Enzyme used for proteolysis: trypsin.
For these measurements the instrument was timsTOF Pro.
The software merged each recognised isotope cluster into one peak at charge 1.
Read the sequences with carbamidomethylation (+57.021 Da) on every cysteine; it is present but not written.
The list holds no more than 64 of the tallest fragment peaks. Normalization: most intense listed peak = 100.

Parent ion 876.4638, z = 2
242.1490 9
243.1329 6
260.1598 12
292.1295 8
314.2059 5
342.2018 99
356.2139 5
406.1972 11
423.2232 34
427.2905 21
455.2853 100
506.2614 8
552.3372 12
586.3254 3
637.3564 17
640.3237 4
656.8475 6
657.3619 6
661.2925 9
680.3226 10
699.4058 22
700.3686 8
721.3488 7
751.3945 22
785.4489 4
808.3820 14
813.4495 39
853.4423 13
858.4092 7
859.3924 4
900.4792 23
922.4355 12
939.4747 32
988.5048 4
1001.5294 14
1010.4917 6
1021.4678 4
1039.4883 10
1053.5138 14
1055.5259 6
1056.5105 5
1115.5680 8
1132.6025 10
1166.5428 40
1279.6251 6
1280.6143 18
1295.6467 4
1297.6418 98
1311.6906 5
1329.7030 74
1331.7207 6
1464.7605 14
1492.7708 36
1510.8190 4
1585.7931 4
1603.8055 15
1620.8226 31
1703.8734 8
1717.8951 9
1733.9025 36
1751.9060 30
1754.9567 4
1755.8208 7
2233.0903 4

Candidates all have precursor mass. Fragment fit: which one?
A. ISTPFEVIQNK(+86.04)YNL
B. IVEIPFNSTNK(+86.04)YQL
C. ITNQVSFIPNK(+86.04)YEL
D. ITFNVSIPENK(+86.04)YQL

The answer is B.

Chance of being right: 90%
Peak labels: y2 (260.1598), y3 (423.2232), y4 (637.3564), y5 (751.3945), y7 (939.4747), y8 (1053.5138), y10 (1297.6418), b3 (342.2018), b4 (455.2853), b5 (552.3372), b6 (699.4058), b7 (813.4495), b8 (900.4792), b9 (1001.5294), b10 (1115.5680), b11 (1329.7030), b12 (1492.7708), b13 (1620.8226), y2-H2O (242.1490), y2-NH3 (243.1329), y3-NH3 (406.1972), y10-H2O (1279.6251), y10-NH3 (1280.6143), y10-H2O++ (640.3237), b11-H2O (1311.6906), b11-NH3++ (656.8475), b13-NH3 (1603.8055), a3 (314.2059), a4 (427.2905), a7 (785.4489), a12 (1464.7605), p (1751.9060), YQ internal (292.1295), K(+86.04)YQ internal (506.2614), PFNSTN internal (661.2925)